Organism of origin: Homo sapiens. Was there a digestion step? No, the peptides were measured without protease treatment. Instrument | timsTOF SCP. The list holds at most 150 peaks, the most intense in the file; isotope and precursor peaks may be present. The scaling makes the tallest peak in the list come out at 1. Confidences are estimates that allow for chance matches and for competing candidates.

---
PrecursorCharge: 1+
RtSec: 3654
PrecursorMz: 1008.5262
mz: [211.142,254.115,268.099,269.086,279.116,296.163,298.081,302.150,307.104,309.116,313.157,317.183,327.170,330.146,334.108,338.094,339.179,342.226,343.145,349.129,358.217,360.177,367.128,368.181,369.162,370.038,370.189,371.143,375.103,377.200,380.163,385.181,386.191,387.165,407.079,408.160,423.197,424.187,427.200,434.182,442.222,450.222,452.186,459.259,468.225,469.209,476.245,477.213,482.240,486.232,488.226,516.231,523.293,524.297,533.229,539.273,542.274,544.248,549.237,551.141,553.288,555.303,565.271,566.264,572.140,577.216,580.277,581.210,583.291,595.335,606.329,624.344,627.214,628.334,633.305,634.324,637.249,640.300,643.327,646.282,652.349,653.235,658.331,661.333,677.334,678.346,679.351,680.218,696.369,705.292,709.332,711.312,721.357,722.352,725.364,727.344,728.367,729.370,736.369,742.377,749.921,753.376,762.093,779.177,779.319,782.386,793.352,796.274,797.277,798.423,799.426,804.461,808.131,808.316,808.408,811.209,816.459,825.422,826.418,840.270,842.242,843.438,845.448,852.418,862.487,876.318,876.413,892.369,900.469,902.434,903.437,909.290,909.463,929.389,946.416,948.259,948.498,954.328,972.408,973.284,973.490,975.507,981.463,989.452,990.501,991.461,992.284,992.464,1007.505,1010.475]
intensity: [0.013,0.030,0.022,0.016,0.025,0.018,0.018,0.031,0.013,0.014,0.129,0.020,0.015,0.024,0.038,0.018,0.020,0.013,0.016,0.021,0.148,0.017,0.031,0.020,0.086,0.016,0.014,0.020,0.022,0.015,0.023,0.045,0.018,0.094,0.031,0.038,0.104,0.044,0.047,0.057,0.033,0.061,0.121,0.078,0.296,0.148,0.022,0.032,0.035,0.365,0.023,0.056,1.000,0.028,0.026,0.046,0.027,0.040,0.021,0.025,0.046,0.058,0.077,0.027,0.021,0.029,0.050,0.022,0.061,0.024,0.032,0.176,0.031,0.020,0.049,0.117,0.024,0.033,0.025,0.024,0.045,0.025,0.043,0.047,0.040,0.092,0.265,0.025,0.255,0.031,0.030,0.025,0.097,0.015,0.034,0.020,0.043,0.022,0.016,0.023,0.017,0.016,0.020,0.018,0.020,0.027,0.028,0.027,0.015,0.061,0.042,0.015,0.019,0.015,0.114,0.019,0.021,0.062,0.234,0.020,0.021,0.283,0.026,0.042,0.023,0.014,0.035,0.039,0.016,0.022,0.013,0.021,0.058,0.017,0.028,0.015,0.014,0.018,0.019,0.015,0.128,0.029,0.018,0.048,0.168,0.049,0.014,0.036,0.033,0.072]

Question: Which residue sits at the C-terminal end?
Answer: Phenylalanine, written F.

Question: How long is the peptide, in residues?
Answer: Number of residues: 9.

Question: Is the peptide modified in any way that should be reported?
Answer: No, nothing to report.

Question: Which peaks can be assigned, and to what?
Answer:
211.14,int. PI
313.16,y2
330.15,int. NNT
358.22,int. PIF
385.18,b4
386.19,b4 13C
387.17,int. GNNT
427.20,int. NNTP
459.26,int. TPIF
468.23,b5-18
469.21,b5-17
486.23,b5
523.29,y4
524.30,y4 13C
565.27,b6-18
566.26,b6-17
583.29,b6
606.33,y5-18
624.34,y5
678.35,b7-18
679.35,b7-17
696.37,b7
721.36,y6-17
722.35,y6-17 13C
825.42,b8-18
826.42,b8-17
843.44,b8
852.42,y7
909.46,y8
990.50,precursor-18

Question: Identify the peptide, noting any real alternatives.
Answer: VGNNTPIFF
Match confidence: 99%

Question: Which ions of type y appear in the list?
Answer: y2, y4, y5, y7 and y8.